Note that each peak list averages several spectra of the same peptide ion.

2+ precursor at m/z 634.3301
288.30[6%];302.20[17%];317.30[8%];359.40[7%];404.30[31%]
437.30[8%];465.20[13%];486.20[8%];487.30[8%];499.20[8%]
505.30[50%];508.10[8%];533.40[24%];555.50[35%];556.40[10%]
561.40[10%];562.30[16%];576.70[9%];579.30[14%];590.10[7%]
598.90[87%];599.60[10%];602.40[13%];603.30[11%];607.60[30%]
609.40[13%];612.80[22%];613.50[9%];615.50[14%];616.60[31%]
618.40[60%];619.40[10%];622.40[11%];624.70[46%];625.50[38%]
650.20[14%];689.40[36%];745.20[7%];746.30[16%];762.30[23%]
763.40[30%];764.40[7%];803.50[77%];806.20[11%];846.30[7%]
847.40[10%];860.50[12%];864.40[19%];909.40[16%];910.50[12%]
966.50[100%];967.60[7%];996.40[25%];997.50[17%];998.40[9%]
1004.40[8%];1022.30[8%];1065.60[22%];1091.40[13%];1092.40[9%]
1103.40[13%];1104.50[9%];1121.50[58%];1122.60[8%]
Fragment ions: [(302.20, "b3"), (317.30, "y3"), (404.30, "y4"), (437.30, "a4"), (465.20, "b4"), (505.30, "y5"), (533.40, "y10²⁺"), (562.30, "b5-NH3"), (579.30, "b5"), (618.40, "y6"), (619.40, "y6 iso1"), (650.20, "b6"), (689.40, "y7"), (746.30, "b7-NH3"), (763.40, "b7"), (764.40, "b7 iso1"), (803.50, "y8"), (846.30, "b8-H2O"), (847.40, "b8-NH3"), (864.40, "b8"), (966.50, "y9"), (967.60, "y9 iso1"), (1004.40, "b10-H2O"), (1065.60, "y10"), (1121.50, "b11"), (1122.60, "b11 iso1")]
Plausible peptides:
* SDVYNAITSAVK | 0.99
Modifications: none
Chemical formula: C55H90N14O20
Monoisotopic mass: 1266.6456 Da
Share of listed intensity explained: 51%
From protein: Intracellular protein transport protein uso1 (uso1, Q09857)
Location: 567-578
Order not fixed by the main ion series: S1-D2, A10-V11

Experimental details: Species sampled: Schizosaccharomyces pombe. Precursor fragmentation: CID. The fragment scans are low resolution (about ±0.5 m/z).